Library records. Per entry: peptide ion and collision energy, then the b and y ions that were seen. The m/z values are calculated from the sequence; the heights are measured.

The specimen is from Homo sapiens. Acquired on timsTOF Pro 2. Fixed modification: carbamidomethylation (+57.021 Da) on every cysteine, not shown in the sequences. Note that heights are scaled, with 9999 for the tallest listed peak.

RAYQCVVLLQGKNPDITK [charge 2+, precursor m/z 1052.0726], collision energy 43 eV
[361.245,9999] (y3)
[573.324,5229] (y5)
[877.435,5771] (b7)
[990.519,7924] (b8)
[1416.778,2384] (b12)

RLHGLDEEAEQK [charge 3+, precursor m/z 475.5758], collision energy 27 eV
[204.129,1039] (b3++)
[232.640,1066] (b4++)
[270.192,1557] (b2)
[275.171,741] (y2)
[289.182,879] (b5++)
[346.696,3725] (b6++)
[404.214,1087] (y3)
[407.251,1897] (b3)
[411.217,3088] (b7++)
[464.273,9999] (b4)
[475.251,1676] (y4)
[475.738,6435] (b8++)
[511.257,4570] (b9++)
[575.778,1544] (b10++)
[577.357,1704] (b5)
[578.267,685] (y10++)
[604.294,3032] (y5)
[639.807,713] (b11++)
[692.384,2424] (b6)
[733.336,2313] (y6)
[821.426,1808] (b7)
[848.363,2854] (y7)
[950.469,443] (b8)
[961.447,492] (y8)
[1018.469,879] (y9)
[1021.506,734] (b9)
[1150.549,381] (b10)

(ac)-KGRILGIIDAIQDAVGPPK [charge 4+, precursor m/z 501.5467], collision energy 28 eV
[384.235,2232] (b3)
[398.240,2350] (y4)
[497.308,1864] (y5)
[497.319,4253] (b4)
[610.404,2873] (b5)
[612.335,7514] (y12++)
[667.425,9999] (b6)
[668.877,2038] (y13++)
[683.372,854] (y7)
[697.388,3806] (y14++)
[753.930,583] (y15++)
[780.509,2077] (b7)
[811.431,738] (y8)
[1110.579,2213] (y11)

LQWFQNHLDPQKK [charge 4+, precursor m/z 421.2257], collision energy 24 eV
[275.208,9999] (y2)
[403.266,4831] (y3)
[428.229,6684] (b3)
[433.248,6796] (y7++)
[490.270,5112] (y8++)
[500.319,5786] (y4)
[615.346,4943] (y5)
[627.833,6967] (y10++)
[640.315,4606] (b10++)
[728.430,5561] (y6)
[865.489,2754] (y7)

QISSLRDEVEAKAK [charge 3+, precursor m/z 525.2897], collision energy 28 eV
[218.150,4426] (y2)
[273.666,3359] (y5++)
[346.245,1999] (y3)
[417.282,2773] (y4)
[523.285,2053] (y9++)
[546.325,2639] (y5)
[579.293,2026] (b10++)
[579.828,6401] (y10++)
[623.344,5786] (y11++)
[645.393,2026] (y6)
[666.859,9999] (y12++)
[714.378,2746] (b13++)
[723.402,2480] (y13++)
[889.463,1680] (y8)
[1028.537,2480] (b9)
[1157.580,666] (b10)

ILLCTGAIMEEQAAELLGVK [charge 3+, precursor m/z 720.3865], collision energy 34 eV
[227.175,5859] (b2)
[303.203,3564] (y3)
[340.259,4138] (b3)
[416.287,2583] (y4)
[464.777,5082] (y9++)
[500.290,4711] (b4)
[529.298,5039] (y10++)
[529.371,3237] (y5)
[601.338,3894] (b5)
[658.359,1721] (b6)
[658.413,2663] (y6)
[659.340,9999] (y12++)
[729.396,4836] (b7)
[729.451,8686] (y7)
[800.488,7333] (y8)
[842.480,6230] (b8)
[910.450,4877] (y17++)
[928.546,2090] (y9)
[973.521,4304] (b9)
[1023.534,2541] (y19++)
[1057.589,3115] (y10)
[1102.563,2583] (b10)
[1186.631,3730] (y11)
[1231.606,779] (b11)
[1317.672,1598] (y12)

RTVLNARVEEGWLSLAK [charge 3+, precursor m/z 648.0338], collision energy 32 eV
[331.234,7812] (y3)
[418.266,3938] (y4)
[470.309,6064] (b4)
[520.304,7001] (b9++)
[531.350,6376] (y5)
[566.306,7997] (y10++)
[584.352,5624] (b5)
[613.336,5810] (b11++)
[706.376,4499] (b12++)
[736.896,5873] (y13++)
[762.918,7436] (b13++)
[774.451,5000] (y7)
[793.438,9999] (y14++)
[806.434,9501] (b14++)
[862.976,4126] (b15++)
[893.497,4687] (y16++)
[898.494,5312] (b16++)
[1032.536,4563] (y9)
[1131.604,3313] (y10)
[1411.744,562] (b12)

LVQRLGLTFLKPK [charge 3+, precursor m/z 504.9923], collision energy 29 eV
[244.166,2204] (y2)
[249.163,3203] (b4++)
[367.234,3518] (y6++)
[372.261,2309] (y3)
[390.758,3752] (b7++)
[485.345,6406] (y4)
[497.319,3752] (b4)
[586.879,2336] (y10++)
[610.404,2126] (b5)
[632.413,3437] (y5)
[650.909,9999] (y11++)
[667.425,3884] (b6)
[700.443,4987] (y12++)
[733.461,3254] (y6)
[780.509,6220] (b7)
[846.545,2678] (y7)
[881.557,1444] (b8)
[903.566,1365] (y8)
[1016.650,289] (y9)
[1028.625,1076] (b9)
[1141.709,656] (b10)
[1172.751,761] (y10)

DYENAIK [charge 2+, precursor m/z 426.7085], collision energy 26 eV
[260.197,7909] (y2)
[331.234,5292] (y3)
[445.277,7909] (y4)
[522.183,5361] (b4)
[574.320,9999] (y5)
[593.220,7255] (b5)
[737.383,4443] (y6)

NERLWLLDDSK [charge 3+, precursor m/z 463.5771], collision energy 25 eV
[234.145,2304] (y2)
[244.093,4609] (b2)
[349.172,4731] (y3)
[350.182,5883] (b5++)
[400.194,3374] (b3)
[406.724,4772] (b6++)
[464.199,9999] (y4)
[513.278,3828] (b4)
[573.319,4814] (y9++)
[577.283,4980] (y5)
[578.293,7157] (b9++)
[637.841,5556] (y10++)
[690.367,4731] (y6)
[699.357,5390] (b5)
[812.441,4155] (b6)

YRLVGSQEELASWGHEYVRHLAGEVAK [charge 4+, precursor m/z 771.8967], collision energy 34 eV
[503.282,5175] (y5)
[531.764,8139] (b9++)
[532.324,2849] (b4)
[574.320,5522] (y6)
[588.306,9882] (b10++)
[589.346,3603] (b5)
[623.825,6684] (b11++)
[667.341,7904] (b12++)
[676.378,3371] (b6)
[687.404,2267] (y7)
[760.381,6279] (b13++)
[783.413,3720] (y14++)
[804.436,5932] (b7)
[876.452,6161] (y15++)
[919.968,9706] (y16++)
[933.479,5058] (b8)
[955.487,5580] (y17++)
[1003.474,5058] (b17++)
[1012.029,9999] (y18++)
[1062.521,3198] (b9)
[1076.550,8896] (y19++)
[1131.059,5463] (b19++)
[1175.605,2849] (b10)
[1246.643,1221] (b11)
[1248.617,3779] (y22++)
[1291.649,2617] (b22++)
[1333.675,2500] (b12)

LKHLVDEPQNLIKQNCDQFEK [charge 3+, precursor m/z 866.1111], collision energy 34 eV
[242.186,4284] (b2)
[379.245,4011] (b3)
[492.329,7690] (b4)
[551.282,5932] (y4)
[591.398,4834] (b5)
[598.772,2142] (y9++)
[706.425,9999] (b6)
[764.946,8407] (b13++)
[1003.468,4724] (y16++)
[1053.002,5273] (y17++)
[1060.579,4065] (b9)
[1109.544,4174] (y18++)
[1178.073,2307] (y19++)
[1196.536,1208] (y9)
[1225.610,2527] (b20++)
[1664.806,2472] (y13)